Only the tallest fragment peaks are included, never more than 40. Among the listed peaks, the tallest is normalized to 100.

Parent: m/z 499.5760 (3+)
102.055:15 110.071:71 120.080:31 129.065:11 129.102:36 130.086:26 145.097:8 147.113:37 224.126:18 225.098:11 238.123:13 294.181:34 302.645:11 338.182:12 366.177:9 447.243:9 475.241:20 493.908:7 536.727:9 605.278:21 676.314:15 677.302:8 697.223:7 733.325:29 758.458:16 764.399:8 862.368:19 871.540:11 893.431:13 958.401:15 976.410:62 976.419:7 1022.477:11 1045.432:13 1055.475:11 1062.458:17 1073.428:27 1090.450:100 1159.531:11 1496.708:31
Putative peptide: HSLHEEENNIFK
ID confidence: secure, 99%
Modifications: none
Theoretical neutral mass: 1495.7056 Da
Mass error: +0.4 ppm
Intensity explained: 81%
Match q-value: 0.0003
Observed mass: 1495.706 Da
Peaks accounted for:
102.055 15 imm. E
110.071 71 imm. H
120.080 31 imm. F
129.065 11 unassigned
129.102 36 y(1)-H2O
130.086 26 y(1)-NH3
145.097 8 unassigned
147.113 37 y(1)
224.126 18 unassigned
225.098 11 b(2)
238.123 13 b(4)++
294.181 34 y(2)
302.645 11 b(5)++
338.182 12 b(3)
366.177 9 unassigned
447.243 9 a(4)
475.241 20 b(4)
493.908 7 unassigned
536.727 9 b(9)-H2O++
605.278 21 unassigned
676.314 15 unassigned
677.302 8 unassigned
697.223 7 unassigned
733.325 29 b(6)
758.458 16 unassigned
764.399 8 y(6)
862.368 19 b(7)
871.540 11 unassigned
893.431 13 y(7)
958.401 15 b(8)-H2O
976.410 62 b(8)
976.419 7 unassigned
1022.477 11 y(8)
1045.432 13 unassigned
1055.475 11 unassigned
1062.458 17 a(9)
1073.428 27 b(9)-NH3
1090.450 100 b(9)
1159.531 11 y(9)
1496.708 31 parent

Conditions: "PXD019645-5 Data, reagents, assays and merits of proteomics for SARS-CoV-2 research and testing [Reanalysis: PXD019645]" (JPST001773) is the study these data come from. Cleavage enzyme: trypsin. Data acquired on Orbitrap Fusion Lumos.